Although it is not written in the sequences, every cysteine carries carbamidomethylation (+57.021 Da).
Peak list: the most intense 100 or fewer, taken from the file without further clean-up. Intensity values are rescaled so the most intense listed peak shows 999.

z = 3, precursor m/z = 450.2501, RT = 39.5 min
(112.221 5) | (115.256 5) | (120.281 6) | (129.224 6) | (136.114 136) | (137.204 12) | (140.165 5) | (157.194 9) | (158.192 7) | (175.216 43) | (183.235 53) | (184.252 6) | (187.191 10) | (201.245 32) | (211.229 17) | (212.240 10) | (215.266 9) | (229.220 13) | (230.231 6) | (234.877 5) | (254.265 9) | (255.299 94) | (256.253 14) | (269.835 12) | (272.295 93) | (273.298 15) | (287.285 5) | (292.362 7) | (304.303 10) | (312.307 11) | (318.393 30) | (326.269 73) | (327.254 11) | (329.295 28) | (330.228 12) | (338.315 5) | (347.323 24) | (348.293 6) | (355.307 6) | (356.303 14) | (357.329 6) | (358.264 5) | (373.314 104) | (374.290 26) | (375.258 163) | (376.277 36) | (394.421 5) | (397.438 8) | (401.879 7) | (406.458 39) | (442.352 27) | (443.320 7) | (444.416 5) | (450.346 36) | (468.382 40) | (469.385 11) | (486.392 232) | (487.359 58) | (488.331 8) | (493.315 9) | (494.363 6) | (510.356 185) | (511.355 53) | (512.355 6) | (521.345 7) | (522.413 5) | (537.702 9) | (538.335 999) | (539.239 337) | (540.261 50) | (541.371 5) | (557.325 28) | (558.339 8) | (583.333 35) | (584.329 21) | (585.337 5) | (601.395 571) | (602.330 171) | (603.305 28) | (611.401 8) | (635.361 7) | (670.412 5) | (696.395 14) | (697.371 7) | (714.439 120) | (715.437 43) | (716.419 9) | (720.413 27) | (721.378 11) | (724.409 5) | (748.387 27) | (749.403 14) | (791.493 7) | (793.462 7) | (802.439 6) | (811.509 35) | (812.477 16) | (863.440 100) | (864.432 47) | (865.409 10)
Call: RFAYPLDLTPR
Confidence in the match: uncertain
Observed mass: 1347.728 Da
Annotation: 696.40 y6-H2O; 793.46 y7-H2O; 863.44 b7

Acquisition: Sample details: run type: standard. Ion dissociation was performed by HCD. The sample consists of synthetic peptides.